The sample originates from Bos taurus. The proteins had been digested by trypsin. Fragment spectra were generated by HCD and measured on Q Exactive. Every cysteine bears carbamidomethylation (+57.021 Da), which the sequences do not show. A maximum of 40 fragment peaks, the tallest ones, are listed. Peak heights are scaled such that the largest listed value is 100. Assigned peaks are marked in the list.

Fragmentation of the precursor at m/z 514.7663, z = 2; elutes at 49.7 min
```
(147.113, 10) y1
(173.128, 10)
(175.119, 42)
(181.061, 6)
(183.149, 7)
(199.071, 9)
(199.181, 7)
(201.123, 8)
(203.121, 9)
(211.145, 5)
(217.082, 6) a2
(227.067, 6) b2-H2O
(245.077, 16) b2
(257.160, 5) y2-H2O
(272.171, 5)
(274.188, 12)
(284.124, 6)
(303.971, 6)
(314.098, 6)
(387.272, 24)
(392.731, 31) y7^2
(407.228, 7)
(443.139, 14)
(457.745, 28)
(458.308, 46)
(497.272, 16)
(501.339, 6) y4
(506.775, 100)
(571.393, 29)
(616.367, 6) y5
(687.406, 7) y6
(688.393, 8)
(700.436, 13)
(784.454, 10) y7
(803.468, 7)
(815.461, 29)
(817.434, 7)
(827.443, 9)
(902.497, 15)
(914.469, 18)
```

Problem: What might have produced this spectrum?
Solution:
#1 EDPADILQK, probability 0.99